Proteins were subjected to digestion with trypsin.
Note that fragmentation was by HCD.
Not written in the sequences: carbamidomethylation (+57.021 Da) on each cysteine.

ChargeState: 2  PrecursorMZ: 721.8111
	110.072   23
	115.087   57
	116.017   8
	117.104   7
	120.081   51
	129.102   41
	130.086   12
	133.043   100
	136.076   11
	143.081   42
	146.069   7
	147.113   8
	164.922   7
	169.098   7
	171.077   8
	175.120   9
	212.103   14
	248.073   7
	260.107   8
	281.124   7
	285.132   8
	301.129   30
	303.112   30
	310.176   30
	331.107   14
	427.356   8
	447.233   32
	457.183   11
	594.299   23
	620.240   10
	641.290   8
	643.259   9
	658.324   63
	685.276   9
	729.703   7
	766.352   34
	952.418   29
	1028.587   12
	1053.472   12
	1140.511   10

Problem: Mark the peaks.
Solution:
147.113	y1+ +K
310.176	y2+ +Y
447.233	y3+ +H
594.299	y4+ +F
766.352	y6+ +GD
952.418	y7+ +W
1053.472	y8+ +T
1140.511	y9+ +S
143.081	b1+ +[Carbamyl]-V
303.112	b2+ +C
129.102	y1-H2O+
130.086	y1-NH3+
115.087	a1+
285.132	int(FH)
301.129	int(HY)
457.183	int(GDFH)
110.072	imm. H
120.081	imm. F
133.043	imm. C(cam)
136.076	imm. Y

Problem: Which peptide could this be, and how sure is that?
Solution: [Carbamyl]-VCSTWGDFHYK
Reliability: high
Other candidates: nothing close

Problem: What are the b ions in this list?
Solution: b1 and b2.